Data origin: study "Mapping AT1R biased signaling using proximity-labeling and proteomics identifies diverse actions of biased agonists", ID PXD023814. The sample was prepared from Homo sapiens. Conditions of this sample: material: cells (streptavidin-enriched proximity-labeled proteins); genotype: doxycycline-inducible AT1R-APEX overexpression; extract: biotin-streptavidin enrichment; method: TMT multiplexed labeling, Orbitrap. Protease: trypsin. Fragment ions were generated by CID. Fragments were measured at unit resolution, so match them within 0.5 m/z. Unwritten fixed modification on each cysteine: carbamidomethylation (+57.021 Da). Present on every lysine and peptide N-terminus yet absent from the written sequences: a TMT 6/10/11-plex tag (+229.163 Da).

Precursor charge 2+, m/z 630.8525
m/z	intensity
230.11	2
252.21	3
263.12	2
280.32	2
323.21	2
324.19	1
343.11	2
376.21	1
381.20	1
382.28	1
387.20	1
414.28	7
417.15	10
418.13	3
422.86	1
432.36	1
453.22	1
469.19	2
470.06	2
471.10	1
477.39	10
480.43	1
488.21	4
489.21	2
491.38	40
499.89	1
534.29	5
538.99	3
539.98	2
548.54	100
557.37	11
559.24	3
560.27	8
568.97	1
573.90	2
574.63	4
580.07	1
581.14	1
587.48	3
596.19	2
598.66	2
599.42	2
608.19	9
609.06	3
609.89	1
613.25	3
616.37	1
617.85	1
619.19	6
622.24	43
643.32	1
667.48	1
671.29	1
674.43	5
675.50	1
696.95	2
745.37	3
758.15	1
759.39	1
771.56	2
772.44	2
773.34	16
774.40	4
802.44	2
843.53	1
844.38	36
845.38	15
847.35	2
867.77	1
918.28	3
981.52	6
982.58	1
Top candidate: IAPYVAHNF (prob. 0.99)
Elemental formula: C58[13C]4H90N13[15N]O14; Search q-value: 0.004; Source protein: Pyruvate carboxylase, mitochondrial (PC, P11498); Residues: 590-598; Protein's organism: Homo sapiens; Precursor neutral mass: 1259.690 Da; Order taken from the database: P3-Y4
What each peak is:
b8^2 548.54
p-H2O^2 622.24
b7^2 491.38
b6 844.38
b5 773.34
b6 isotope 845.38
y3 417.15
b2 414.28
b7 981.52
b4 674.43
b5 isotope 774.40
y4 488.21
y3 isotope 418.13
y2-NH3 263.12
b1 343.11
b7 isotope 982.58
b4 isotope 675.50